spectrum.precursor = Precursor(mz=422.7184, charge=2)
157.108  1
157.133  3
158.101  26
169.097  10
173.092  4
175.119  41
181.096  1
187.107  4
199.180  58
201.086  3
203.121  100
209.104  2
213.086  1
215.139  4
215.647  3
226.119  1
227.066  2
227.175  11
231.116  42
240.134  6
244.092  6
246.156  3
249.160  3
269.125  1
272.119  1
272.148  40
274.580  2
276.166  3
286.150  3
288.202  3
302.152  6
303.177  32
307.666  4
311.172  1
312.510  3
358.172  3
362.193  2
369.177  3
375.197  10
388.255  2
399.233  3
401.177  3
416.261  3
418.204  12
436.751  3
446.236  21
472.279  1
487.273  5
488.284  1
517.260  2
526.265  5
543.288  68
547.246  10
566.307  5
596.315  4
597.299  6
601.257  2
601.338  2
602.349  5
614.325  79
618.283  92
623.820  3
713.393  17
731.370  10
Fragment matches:
* 175.12 = y1 +R
* 375.20 = y3 +AE
* 446.24 = y4 +A
* 543.29 = y5 +P
* 272.15 = y5^2
* 614.33 = y6 +A
* 307.67 = y6^2
* 713.39 = y7 +V
* 231.12 = b2 +MV
* 302.15 = b3 +A
* 157.11 = y1-H2O
* 286.15 = y2-H2O
* 358.17 = y3-NH3
* 526.27 = y5-NH3
* 596.32 = y6-H2O
* 597.30 = y6-NH3
* 203.12 = a2
* 169.10 = internal AP
* 173.09 = internal AE-CO
* 201.09 = internal AE
* 240.13 = internal APA
* 311.17 = internal APAA
* 369.18 = internal PAAE
Proposed sequence: MVAPAAER
Estimated confidence: 0.90
Next best: none
Modified residues: none; Elemental formula: C35H61N11O11S; Calculated monoisotopic mass: 843.4273 Da; Precursor error: -5.9 ppm; Backbone bonds with an ion: 6 of 7; Residues the ladder does not order: A6-E7
Probably co-isolated: LIAEDGAR (2+), giving b2 227.18, y2 246.16, y3 303.18, y4 418.20, y5 547.25, y6 618.28, y7 731.37

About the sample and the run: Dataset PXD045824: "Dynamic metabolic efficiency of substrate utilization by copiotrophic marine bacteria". The study's record names Alteromonas macleodii and Ruegeria pomeroyi DSS-3. Conditions of this sample: strain: DSS-3; material: cells; medium: acetate. The sample was digested using trypsin. MS used: Orbitrap Fusion.